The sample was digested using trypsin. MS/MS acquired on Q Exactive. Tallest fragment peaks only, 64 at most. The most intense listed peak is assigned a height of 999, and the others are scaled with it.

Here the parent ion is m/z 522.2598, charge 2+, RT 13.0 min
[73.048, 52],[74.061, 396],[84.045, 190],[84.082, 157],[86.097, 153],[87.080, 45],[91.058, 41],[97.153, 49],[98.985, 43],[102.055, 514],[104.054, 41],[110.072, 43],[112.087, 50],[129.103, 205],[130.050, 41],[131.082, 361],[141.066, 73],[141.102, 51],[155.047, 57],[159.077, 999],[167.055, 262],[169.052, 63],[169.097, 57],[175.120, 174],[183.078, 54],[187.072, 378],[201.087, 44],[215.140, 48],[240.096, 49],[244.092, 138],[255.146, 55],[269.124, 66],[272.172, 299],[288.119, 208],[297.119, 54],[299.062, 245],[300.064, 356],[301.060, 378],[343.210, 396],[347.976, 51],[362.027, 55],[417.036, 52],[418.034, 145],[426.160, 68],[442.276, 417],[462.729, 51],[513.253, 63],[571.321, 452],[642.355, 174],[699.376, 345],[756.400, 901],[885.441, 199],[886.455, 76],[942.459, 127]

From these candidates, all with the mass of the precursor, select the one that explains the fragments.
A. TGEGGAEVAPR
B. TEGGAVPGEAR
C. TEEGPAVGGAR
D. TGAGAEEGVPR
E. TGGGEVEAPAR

Answer: A, TGEGGAEVAPR.

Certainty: secure
Labelled peaks:
74.06 → a1
84.05 → Imm-E-H2O
102.06 → Imm-E
112.09 → Imm-R-NH3
131.08 → a2
141.07 → b2-H2O
141.10 → int(AP-CO)
159.08 → b2
169.10 → int(AP)
175.12 → y1
183.08 → int(AE-H2O)
187.07 → int(GE)
201.09 → int(AE)
244.09 → int(GEG)
255.15 → y2-NH3
272.17 → y2
288.12 → b3
343.21 → y3
442.28 → y4
462.73 → y10-H2O²⁺
513.25 → precursor-H2O²⁺
571.32 → y5
642.36 → y6
699.38 → y7
756.40 → y8
885.44 → y9
942.46 → y10